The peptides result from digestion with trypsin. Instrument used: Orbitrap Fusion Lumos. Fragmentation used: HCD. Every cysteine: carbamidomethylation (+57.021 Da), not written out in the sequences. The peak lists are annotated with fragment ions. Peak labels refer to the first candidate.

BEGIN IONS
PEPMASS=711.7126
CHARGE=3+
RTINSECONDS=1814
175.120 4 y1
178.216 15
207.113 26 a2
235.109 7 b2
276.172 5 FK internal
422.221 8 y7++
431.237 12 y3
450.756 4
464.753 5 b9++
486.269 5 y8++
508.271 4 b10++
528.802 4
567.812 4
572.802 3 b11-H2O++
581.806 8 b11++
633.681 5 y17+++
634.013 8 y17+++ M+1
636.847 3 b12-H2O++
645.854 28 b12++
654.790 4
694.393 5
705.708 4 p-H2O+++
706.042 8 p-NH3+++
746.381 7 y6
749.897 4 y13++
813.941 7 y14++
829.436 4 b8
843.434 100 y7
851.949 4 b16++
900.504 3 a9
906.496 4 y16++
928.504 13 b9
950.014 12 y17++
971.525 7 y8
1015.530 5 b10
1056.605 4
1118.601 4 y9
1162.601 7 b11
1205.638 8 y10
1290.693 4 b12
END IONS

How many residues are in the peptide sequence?
A total of 19 residues.

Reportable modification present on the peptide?
None.

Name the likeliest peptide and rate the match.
{"SFSGKKGHVSFKPSLDQQR": 0.99}